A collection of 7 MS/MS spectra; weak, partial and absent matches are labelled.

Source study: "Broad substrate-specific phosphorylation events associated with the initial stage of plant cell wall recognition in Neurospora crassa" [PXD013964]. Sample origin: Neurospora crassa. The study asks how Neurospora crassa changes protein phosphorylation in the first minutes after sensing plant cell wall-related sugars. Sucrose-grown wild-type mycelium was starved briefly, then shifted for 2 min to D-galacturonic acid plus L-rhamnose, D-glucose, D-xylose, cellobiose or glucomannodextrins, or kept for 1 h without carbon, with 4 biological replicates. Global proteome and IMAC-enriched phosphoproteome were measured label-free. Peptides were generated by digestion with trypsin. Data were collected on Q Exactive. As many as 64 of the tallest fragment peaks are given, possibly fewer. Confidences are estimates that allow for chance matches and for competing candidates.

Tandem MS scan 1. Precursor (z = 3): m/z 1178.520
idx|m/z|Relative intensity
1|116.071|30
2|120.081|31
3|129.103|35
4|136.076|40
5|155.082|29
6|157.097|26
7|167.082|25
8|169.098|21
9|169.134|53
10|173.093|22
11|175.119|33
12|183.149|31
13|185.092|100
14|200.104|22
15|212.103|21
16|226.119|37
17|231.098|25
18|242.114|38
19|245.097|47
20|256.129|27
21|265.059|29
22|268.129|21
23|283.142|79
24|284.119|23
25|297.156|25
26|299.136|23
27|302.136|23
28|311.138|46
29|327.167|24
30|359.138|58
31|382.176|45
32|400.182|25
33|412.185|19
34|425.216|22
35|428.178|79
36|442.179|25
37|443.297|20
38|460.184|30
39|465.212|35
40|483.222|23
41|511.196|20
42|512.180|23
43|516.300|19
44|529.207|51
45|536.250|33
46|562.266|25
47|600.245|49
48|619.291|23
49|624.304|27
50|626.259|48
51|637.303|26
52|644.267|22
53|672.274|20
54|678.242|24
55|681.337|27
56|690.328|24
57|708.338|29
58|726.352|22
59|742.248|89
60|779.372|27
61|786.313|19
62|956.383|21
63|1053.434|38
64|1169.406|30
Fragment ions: 116.071 y1 +P; 742.248 y6; 1169.406 y11; 311.138 b2 +YF; 382.176 b3 +A; 483.222 b4 +T; 726.352 b7 +TAA; 185.092 y2-H3PO4; 265.059 y2-H2O; 400.182 y4-H3PO4; 644.267 y6-H3PO4; 465.212 b4-H2O; 637.303 b6-H2O; 708.338 b7-H2O; 779.372 b8-H2O; 283.142 a2; 200.104 GAA internal; 242.114 PSG internal; 256.129 TGP internal; 299.136 PSGG internal; 302.136 ATE internal; 327.167 ATGP internal; 359.138 PM[+15.9949]N internal; 428.178 PSGGE internal; 460.184 PM[+15.9949]NT internal; 120.081 Imm-F; 136.076 Imm-Y
Call: YFATTAAAQATGPLMGAATEAGNPVPSGGEPM[+15.9949]NTS[+79.9663]P as its M+2 isotope (moderate, 80%); alternatively YFATTAAAQATGPLMGAATEAGN[+0.9840]PVPSGGEPM[+15.9949]NTS[+79.9663]P as its M+1 isotope (very low, 5%); alternatively none of these (very low, 15%)

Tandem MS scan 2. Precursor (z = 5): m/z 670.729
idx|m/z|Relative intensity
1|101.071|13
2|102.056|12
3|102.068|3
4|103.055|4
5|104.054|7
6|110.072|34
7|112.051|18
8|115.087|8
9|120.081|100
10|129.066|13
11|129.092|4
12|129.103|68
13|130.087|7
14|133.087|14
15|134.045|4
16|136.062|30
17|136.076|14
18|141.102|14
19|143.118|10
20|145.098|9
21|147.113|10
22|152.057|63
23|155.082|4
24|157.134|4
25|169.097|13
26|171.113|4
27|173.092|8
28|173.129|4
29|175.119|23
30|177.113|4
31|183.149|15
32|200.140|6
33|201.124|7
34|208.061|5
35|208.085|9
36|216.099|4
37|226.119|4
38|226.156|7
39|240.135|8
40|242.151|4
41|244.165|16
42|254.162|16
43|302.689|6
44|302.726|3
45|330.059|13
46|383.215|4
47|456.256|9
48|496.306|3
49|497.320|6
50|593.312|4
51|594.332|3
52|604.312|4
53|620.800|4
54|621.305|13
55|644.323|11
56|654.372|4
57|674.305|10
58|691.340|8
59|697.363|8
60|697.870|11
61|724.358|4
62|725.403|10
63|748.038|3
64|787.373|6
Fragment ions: 147.113 y1 +K; 244.165 y2 +P; 644.323 y6; 697.363 y14++; 254.162 b2 +RP; 129.103 y1-H2O; 130.087 y1-NH3; 226.156 y2-H2O; 594.332 b6-H3PO4; 674.305 b6-H2O; 787.373 b7-H2O; 101.071 Imm-Q; 102.056 Imm-E; 110.072 Imm-H; 697.870 y14++ isotope
Call: RPS[+79.9663]LASLSSQAVDNSHSHPPTPASAKPSSEPK as its M+2 isotope (very low, 20%); alternatively RPSLAS[+79.9663]LSSQAVDNSHSHPPTPASAKPSSEPK as its M+2 isotope (very low, 10%); alternatively RPSLASLS[+79.9663]SQAVDNSHSHPPTPASAKPSSEPK as its M+2 isotope (very low, 5%); alternatively RPSLASLSSQAVDNSHS[+79.9663]HPPTPASAKPSSEPK as its M+2 isotope (very low, 5%); alternatively none of these (low, 60%)

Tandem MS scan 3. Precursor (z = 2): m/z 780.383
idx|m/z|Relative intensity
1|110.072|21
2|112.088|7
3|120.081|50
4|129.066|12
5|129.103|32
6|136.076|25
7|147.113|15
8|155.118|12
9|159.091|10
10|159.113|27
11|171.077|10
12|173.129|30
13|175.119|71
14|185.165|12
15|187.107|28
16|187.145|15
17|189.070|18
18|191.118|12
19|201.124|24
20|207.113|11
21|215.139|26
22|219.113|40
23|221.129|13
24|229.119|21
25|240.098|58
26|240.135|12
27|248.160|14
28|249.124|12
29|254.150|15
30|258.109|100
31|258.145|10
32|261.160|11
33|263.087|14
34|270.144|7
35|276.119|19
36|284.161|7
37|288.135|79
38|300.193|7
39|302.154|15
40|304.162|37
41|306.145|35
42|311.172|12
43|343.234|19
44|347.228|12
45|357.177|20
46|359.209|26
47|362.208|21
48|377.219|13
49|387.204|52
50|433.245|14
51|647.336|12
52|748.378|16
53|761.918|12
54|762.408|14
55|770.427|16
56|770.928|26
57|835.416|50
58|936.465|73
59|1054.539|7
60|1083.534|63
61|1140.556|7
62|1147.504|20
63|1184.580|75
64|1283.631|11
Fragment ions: 175.119 y1 +R; 304.162 y2 +E; 647.336 y5 +TLE; 748.378 y6 +T; 835.416 y7 +S; 936.465 y8 +T; 1083.534 y9 +F; 1184.580 y10 +T; 276.119 b3 +SST; 258.109 b3-H2O; 357.177 b4-H2O; 112.088 Imm-R-NH3; 120.081 Imm-F
Call: SSTVTFTSTTLEER as its M+1 isotope (very high, 99%)
Share of listed intensity explained: 38%

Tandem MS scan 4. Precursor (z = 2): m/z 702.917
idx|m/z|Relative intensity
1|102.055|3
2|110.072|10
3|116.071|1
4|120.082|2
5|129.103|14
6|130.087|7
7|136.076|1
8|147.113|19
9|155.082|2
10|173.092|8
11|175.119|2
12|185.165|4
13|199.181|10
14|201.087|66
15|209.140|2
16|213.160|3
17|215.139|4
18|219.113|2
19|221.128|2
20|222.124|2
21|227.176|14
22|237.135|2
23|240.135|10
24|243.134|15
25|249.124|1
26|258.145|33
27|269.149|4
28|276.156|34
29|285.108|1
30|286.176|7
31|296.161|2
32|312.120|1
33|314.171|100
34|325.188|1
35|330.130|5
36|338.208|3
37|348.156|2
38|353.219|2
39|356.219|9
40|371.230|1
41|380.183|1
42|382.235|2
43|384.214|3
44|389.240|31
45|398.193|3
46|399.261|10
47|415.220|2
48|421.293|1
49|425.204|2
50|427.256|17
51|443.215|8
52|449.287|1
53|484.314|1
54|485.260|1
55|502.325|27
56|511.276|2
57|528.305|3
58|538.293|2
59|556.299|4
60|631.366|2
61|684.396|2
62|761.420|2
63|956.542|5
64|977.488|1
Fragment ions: -
Call: unassigned

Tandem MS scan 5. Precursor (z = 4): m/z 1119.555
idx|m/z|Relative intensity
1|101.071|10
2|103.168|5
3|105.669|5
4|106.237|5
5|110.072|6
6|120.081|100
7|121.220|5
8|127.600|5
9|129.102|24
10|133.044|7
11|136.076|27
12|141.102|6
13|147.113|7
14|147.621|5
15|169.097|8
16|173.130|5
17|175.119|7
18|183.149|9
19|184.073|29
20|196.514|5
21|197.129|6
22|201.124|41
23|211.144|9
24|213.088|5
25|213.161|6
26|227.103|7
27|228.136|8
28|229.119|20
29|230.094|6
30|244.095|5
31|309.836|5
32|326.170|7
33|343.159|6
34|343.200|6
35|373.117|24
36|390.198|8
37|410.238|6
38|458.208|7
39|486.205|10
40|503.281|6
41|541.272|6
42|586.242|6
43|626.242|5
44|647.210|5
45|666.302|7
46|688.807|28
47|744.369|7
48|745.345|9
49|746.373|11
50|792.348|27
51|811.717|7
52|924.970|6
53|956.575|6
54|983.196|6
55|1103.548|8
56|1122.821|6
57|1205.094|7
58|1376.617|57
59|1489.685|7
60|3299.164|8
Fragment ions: 147.113 y1 +K; 390.198 y4 +GAD; 503.281 y5 +L; 792.348 y7 +C[+57.0215]E; 1376.617 y12; 688.807 y12++; 1489.685 y13 +L; 745.345 y13++; 924.970 y16++ +FLV; 229.119 b2 +DL; 586.242 b5 +DQN; 129.102 y1-H2O; 1103.548 b20-H2O++; 201.124 a2; 183.149 LP-CO internal; 211.144 LP internal; 213.161 LV internal; 227.103 PE internal; 228.136 VQ internal; 326.170 PEV internal; 373.117 PC[+57.0215]D internal; 101.071 Imm-Q; 120.081 Imm-F; 133.044 Imm-C(cam)
Call: DLDQNTGTAEILRLPEVQETVTSDFLVLPC[+57.0215]DLVC[+57.0215]ELGADK as its M+1 isotope (low, 55%); alternatively none of these (low, 45%)

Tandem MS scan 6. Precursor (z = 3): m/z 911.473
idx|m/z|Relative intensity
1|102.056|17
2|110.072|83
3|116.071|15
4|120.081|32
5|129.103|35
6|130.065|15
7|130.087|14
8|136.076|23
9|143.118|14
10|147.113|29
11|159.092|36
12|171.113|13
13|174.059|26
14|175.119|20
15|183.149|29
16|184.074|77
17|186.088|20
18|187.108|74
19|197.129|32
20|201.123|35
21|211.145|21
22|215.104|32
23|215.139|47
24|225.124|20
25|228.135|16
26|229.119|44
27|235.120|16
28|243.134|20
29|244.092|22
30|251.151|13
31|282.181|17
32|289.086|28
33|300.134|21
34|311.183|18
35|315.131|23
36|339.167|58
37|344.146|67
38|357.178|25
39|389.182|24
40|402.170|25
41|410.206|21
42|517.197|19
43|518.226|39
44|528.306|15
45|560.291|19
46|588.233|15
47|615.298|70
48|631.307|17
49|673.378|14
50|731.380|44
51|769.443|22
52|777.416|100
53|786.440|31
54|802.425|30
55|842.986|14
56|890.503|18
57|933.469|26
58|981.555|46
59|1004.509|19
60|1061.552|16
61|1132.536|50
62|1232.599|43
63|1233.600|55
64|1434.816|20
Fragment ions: 147.113 y1 +K; 777.416 y6; 890.503 y7 +I; 211.145 b2 +IP; 560.291 b5 +FMA; 673.378 b6 +L; 1132.536 b11; 129.103 y1-H2O; 130.087 y1-NH3; 183.149 a2; 102.056 Imm-E; 120.081 Imm-F; 136.076 Imm-Y
Call: IPFMALSAADDPIAVEEAIPYQEIK as its M+1 isotope (high, 90%)
Share of listed intensity explained: 20%

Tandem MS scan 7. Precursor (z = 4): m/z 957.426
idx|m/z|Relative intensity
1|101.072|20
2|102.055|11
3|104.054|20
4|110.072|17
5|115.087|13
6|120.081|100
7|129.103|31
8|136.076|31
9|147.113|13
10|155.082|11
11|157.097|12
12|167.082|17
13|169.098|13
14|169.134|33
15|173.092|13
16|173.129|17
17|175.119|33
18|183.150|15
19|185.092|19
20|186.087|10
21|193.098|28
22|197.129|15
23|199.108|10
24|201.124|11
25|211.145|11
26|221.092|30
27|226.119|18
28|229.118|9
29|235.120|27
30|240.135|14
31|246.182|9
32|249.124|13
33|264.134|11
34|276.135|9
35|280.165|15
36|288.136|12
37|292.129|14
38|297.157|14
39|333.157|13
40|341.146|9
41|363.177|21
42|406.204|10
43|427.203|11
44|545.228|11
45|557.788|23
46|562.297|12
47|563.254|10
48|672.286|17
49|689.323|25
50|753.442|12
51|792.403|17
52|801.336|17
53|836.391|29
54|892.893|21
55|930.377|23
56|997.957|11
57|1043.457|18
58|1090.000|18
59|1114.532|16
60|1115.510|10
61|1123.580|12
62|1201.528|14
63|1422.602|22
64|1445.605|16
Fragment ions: 175.119 y1 +R; 427.203 y3 +HD; 672.286 y5 +NM; 801.336 y6 +E; 930.377 y7 +E; 1043.457 y8 +L; 1201.528 y10 +SA; 1445.605 y12 +DE; 221.092 b2 +GY; 292.129 b3 +A; 563.254 b6-H2O; 193.098 a2; 264.134 a3; 333.157 ANF internal; 101.072 Imm-Q; 102.055 Imm-E; 104.054 Imm-M; 110.072 Imm-H; 120.081 Imm-F; 136.076 Imm-Y
Call: GYATSTPLS[+79.9663]PSVQANFQGFTFVDESALEENMHDR as its M+1 isotope (low, 40%); alternatively GYATST[+79.9663]PLSPSVQANFQGFTFVDESALEENMHDR as its M+1 isotope (very low, 25%); alternatively GYATS[+79.9663]TPLSPSVQANFQGFTFVDESALEENMHDR as its M+1 isotope (very low, 10%); alternatively GYATSTPLSPS[+79.9663]VQANFQGFTFVDESALEENMHDR as its M+1 isotope (very low, 10%); alternatively none of these (very low, 15%)